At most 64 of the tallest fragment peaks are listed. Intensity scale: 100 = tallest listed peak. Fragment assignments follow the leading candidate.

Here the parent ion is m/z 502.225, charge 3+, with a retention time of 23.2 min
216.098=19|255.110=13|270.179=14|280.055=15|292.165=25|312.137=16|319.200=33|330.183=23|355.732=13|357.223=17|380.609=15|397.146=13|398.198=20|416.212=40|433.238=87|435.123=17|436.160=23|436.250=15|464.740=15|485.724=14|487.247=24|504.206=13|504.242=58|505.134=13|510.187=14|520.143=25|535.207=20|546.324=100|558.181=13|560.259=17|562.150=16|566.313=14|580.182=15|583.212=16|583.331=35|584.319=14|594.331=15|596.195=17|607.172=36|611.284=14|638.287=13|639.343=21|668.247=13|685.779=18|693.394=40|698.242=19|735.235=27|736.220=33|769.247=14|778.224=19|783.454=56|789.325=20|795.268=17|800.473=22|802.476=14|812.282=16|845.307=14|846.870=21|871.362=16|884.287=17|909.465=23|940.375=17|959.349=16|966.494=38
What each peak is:
* 319.20 = y3
* 433.24 = y4
* 546.32 = y5
* 693.39 = y6
* 909.47 = y8
* 966.49 = y9
* 596.20 = b6
* 812.28 = b8
* 959.35 = b9
* 416.21 = y4-NH3
* 795.27 = b8-NH3
* 397.15 = int. DHGS
* 504.24 = int. EFLN
Assignment: NDGDHGSEFLNTAK
Chance of being right: 90%
Formula: C62H93N19O25; Calculated mass: 1503.6590 Da; Intensity explained: 34%; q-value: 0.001; Termini: one end was not made by the enzyme; Order not shown by the fragments: N1-H5, S7-E8, T12-K14

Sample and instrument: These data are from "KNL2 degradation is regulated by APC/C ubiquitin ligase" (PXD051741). The material is from Arabidopsis thaliana. Conditions of this sample: extract: IgG bead affinity purification, in-gel tryptic digest. Enzymatic digestion was performed using trypsin. The peptides were measured on maXis.